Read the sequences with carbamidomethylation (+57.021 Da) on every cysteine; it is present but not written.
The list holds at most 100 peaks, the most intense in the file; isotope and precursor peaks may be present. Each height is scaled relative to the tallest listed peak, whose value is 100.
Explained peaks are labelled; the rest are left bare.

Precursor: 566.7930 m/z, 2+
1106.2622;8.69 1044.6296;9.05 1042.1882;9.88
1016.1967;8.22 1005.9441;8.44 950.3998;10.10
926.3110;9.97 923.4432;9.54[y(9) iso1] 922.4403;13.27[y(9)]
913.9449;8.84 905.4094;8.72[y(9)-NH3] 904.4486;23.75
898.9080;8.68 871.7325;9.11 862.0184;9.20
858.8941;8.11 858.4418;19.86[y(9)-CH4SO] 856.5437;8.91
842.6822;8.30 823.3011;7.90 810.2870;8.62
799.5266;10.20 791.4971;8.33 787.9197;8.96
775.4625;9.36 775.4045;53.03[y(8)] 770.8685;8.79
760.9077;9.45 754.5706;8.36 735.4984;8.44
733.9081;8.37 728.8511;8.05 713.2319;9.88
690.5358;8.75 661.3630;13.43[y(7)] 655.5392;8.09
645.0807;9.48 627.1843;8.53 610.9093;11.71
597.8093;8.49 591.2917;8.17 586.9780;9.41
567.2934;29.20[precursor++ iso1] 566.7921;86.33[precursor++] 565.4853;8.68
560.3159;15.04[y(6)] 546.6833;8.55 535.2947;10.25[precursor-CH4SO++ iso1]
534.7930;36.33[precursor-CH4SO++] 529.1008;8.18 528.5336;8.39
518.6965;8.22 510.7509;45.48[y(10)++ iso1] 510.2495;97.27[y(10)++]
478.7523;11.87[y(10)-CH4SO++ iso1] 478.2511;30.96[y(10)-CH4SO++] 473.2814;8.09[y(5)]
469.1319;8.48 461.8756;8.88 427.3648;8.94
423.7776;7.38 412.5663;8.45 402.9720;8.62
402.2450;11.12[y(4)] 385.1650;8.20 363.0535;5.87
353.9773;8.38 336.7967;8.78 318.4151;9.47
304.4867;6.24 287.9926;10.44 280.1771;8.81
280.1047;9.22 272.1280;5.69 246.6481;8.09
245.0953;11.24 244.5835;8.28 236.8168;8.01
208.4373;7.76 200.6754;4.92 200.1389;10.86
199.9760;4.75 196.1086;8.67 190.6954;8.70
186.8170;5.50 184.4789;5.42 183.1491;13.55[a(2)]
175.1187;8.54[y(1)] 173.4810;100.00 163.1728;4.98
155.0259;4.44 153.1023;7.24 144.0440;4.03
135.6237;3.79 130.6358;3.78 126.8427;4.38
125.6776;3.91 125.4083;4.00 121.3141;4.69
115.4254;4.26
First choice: LPM[Oxidation]NTSAGAVR
ID confidence: high, 99%
Modifications: oxidation on M3; Precursor mass error: +0.7 ppm; Backbone bonds with an ion: 8 of 10; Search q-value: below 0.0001; Precursor neutral mass: 1131.571 Da

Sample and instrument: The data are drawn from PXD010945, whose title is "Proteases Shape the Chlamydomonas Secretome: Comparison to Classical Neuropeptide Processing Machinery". The sample was taken from Chlamydomonas reinhardtii. Recorded for this sample: material: soluble secretome of mating gametes; extract: SDS-PAGE gel slice, tryptic digest. Peptides were generated by digestion with trypsin. How were the spectra acquired? On Orbitrap Fusion, using HCD.